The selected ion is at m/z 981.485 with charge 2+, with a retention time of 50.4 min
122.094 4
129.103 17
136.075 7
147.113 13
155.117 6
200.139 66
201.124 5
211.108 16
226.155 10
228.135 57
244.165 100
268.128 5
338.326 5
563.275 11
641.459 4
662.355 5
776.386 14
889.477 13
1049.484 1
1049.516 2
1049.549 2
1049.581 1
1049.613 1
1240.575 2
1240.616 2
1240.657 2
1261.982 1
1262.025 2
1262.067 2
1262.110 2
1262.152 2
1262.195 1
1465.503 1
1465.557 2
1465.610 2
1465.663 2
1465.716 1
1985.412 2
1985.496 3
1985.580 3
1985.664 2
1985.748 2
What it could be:
- NLGSASGGNDTVLNVGFDPK (confidence 0.90)
Mods: none
Molecular formula: C83H132N24O31
Calculated monoisotopic mass: 1960.9490 Da
Backbone bonds with an ion: 7 of 19
Source protein: RNA-binding protein KhpB N-terminal domain-containing protein (TPE_0573, S6A820)
Residues: 493-512
Observed mass: 1960.955 Da
Order taken from the database: N1-L2, G3-V12, G16-D18
What each peak is: y1 147.113, y2 244.165, y5 563.275, y6 662.355, y7 776.386, y8 889.477, b2 228.135, y1-H2O 129.103, y2-H2O 226.155, b2-NH3 211.108, b3-NH3 268.128, a2 200.139, internal TV 201.124

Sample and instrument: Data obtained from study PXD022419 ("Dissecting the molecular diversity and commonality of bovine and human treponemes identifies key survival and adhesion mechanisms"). Recorded for this sample: organism: Treponema pedis; material: cell pellet. Digestion enzyme: trypsin. Which instrument? Q Exactive.